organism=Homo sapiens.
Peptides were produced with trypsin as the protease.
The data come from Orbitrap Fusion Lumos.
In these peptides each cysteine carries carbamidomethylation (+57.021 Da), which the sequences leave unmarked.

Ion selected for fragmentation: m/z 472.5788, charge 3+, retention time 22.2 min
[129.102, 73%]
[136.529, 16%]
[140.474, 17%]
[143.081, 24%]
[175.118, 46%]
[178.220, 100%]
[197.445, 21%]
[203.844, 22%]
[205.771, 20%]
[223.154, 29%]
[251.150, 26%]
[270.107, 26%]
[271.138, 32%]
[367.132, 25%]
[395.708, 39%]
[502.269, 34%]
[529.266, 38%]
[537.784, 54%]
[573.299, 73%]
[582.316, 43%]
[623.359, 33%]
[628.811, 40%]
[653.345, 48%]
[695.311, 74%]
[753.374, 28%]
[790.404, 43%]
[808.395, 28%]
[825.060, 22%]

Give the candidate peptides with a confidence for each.
#1 AAQAAAAAHAAQAHR	0.99

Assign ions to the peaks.
y1 at 175.118; y5 at 582.316; y6 at 653.345; y7 at 790.404; y7^2 at 395.708; y10^2 at 502.269; y11^2 at 537.784; y12^2 at 573.299; b2 at 143.081; b3 at 271.138; y11-17^2 at 529.266; y13-17^2 at 628.811

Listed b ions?
b2 and b3.

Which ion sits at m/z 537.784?
The m/z 537.784 peak is y11^2, meaning the last 11 residues (AAAAHAAQAHR), charge 2+.

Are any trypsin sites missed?
No missed cleavages.

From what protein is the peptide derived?
Phosphatidylinositol 4-kinase type 2-alpha (PI4K2A, Q9BTU6), residues 85 to 99.